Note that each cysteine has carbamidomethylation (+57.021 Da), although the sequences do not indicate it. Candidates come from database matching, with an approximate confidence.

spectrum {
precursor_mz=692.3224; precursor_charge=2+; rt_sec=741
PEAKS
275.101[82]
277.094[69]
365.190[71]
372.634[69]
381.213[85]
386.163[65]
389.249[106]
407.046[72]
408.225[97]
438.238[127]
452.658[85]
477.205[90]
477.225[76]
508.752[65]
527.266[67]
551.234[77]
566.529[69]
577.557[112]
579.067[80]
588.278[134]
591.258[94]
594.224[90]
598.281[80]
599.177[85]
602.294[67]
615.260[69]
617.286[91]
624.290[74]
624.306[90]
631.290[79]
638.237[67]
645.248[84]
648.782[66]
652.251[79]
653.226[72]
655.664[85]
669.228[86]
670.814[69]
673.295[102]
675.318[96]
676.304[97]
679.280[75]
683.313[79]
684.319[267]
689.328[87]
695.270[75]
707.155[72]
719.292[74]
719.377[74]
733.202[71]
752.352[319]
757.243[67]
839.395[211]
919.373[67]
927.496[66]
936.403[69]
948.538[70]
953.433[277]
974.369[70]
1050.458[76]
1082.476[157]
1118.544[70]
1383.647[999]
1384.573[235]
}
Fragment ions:
438.238: y3
624.306: y5
752.352: y6
839.395: y7
953.433: y8
477.225: y8++
1082.476: y9
598.281: y10++
936.403: y8-NH3
615.260: b6-NH3
683.313: parent-H2O++
1383.647: parent
Interpretation: STIENSQDAYQK (prob. 99%)
Calculated monoisotopic mass: 1382.6314 Da
Cleavages seen: 7 of 11
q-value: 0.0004
Precursor neutral mass: 1382.630 Da
Order not fixed by the main ion series: S1-T2, D8-A9, Y10-K12

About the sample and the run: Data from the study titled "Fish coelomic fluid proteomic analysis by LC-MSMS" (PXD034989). The proteins had been digested by trypsin. MS/MS acquired on timsTOF Pro.